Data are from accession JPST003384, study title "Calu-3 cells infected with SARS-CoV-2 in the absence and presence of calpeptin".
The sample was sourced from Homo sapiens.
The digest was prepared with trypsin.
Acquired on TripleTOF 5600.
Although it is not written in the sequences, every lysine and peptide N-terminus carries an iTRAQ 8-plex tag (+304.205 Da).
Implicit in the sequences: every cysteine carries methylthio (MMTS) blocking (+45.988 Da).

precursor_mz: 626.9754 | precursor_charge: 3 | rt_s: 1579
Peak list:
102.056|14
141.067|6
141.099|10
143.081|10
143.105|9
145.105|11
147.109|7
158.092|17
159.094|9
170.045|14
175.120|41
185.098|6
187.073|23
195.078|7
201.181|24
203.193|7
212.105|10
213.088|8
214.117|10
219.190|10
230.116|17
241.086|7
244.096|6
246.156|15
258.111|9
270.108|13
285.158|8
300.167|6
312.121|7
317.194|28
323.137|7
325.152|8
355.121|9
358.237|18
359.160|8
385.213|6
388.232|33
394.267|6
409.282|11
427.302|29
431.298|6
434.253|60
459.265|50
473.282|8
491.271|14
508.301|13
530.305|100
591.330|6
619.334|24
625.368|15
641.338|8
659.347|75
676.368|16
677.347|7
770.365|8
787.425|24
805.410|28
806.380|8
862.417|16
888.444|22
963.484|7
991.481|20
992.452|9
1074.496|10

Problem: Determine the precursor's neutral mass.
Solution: Computed: 1877.904 Da. Method: (m/z − 1.00728) × 3.

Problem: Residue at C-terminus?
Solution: R, that is, arginine.

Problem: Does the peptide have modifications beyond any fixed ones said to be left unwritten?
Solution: No.

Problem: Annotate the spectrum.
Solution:
102.056 → imm(E)
143.081 → internal AA
158.092 → y1-NH3
175.120 → y1
187.073 → internal GE
212.105 → internal TQ-H2O
214.117 → internal AAA
230.116 → internal TQ
246.156 → y2
285.158 → internal AAAA
300.167 → y3-NH3
317.194 → y3
388.232 → y4
434.253 → b1
459.265 → y5
491.271 → b2
530.305 → y6
591.330 → a3
619.334 → b3
641.338 → y7-H2O
659.347 → y7
676.368 → b4
770.365 → y8-NH3
805.410 → b5
862.417 → b6
888.444 → y9
991.481 → b7
1074.496 → y11

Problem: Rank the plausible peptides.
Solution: EGQGEGETQEAAAAAR
ID confidence: high, 99%

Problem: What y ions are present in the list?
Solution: y1, y2, y3, y4, y5, y6, y7, y9 and y11.

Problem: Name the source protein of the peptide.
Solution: Epiplakin (EPPK1, P58107), residues 3150 to 3165.

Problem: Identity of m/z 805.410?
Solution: m/z 805.410 is due to b5, that is, the first 5 residues (EGQGE), charge 1+.